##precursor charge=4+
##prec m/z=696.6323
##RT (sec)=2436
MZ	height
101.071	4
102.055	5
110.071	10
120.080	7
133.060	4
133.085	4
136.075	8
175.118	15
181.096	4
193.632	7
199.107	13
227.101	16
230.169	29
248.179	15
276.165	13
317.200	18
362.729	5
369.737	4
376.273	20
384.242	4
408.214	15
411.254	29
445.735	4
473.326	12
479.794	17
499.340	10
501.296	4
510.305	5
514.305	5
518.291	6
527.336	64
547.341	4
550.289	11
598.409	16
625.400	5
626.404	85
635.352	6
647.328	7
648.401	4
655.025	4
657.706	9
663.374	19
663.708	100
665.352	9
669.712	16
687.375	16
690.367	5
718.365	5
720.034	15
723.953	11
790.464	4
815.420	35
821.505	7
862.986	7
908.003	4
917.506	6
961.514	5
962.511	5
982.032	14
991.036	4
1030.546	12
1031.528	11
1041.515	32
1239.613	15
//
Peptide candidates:
  (+229.16)-SPIVPPSVK(+229.16)T(+79.97)PTPEPAELETR: 65%
  (+229.16)-SPIVPPS(+79.97)VK(+229.16)TPTPEPAELETR: 35%
Interpreted peaks, taking the likeliest candidate: 626.40 (b4), 527.34 (b3), 815.42 (y7), 1041.52 (y9), 230.17 (tag ion), 317.20 (b1), 598.41 (a4), 227.10 (internal PE), 175.12 (y1), 1239.61 (y11), 408.21 (y7²⁺), 720.03 (y17³⁺), 982.03 (y16-H3PO4²⁺), 199.11 (internal PT), 276.17 (y2), 723.95 (b10-H3PO4²⁺), 499.34 (a3), 862.99 (b12-H2O²⁺), 647.33 (y5), 518.29 (y4), 718.37 (y6), 102.06 (imm E), 181.10 (internal PT-H2O)

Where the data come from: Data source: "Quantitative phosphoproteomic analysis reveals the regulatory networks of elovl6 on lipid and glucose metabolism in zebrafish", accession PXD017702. Sampled organism(s): Danio rerio. Liver lysis in 8 M urea, trypsin digestion, TMT labelling and pooling, high-pH reverse-phase fractionation into 6 fractions, IMAC phosphopeptide enrichment; nanoLC (EASY-nLC 1000) Q Exactive Plus DDA, HCD. Sample conditions: material: liver; extract: IMAC phosphopeptide enrichment; tmt mix: wild type and elovl6 knockout livers. The digestion used trypsin. The fragmentation method was HCD, and the measurements were made on Q Exactive Plus.